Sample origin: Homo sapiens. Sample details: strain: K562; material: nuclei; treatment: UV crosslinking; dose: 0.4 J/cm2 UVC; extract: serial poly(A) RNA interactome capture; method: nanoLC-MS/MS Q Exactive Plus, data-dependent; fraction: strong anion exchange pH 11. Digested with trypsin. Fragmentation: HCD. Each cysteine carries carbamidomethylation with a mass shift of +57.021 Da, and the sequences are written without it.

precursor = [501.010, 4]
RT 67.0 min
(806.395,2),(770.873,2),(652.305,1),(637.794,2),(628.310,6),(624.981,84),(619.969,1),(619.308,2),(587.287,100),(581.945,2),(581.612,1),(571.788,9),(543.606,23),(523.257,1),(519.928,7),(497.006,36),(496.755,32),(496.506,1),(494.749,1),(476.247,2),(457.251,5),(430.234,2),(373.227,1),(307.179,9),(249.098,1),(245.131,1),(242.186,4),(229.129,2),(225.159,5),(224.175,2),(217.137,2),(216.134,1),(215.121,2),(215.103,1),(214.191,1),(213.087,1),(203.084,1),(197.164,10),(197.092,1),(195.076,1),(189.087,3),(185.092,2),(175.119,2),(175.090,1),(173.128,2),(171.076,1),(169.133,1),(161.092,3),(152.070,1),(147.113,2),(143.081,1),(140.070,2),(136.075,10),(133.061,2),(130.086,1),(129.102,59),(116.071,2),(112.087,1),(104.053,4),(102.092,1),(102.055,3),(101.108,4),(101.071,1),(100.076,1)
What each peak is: 587.29 y16(3+), 624.98 y17(3+), 497.01 parent-NH3(4+) isotope, 496.76 parent-NH3(4+), 543.61 y15(3+), 136.08 immonium Y, 571.79 y11(2+), 307.18 y6(2+), 519.93 y14(3+), 457.25 y5, 225.16 b2-NH3, 104.05 immonium M, 101.11 a1, 242.19 b2, 224.18 b2-H2O, 175.12 y1, 806.40 y15-NH3(2+), 217.14 internal-LM-CO, 476.25 y13(3+), 229.13 y5(2+), 770.87 y14-NH3(2+), 430.23 b7(2+), 214.19 a2, 494.75 y9(2+), 496.51 parent-H2O(4+), 245.13 internal-LM, 112.09 immonium R-NH3, 101.07 immonium Q, 373.23 b3, 175.09 internal-MA-CO, 203.08 internal-MA, 523.26 y10(2+)
What it could be:
  KLMAMQRPGPYDRPGAGR - near certain, 99%
Modifications: none | Elemental formula: C85H141N29O23S2 | Explained intensity: 75% | Bond coverage: 11 of 17 | Stretches of unproven order: Q6-R7, P10-D12, P14-G17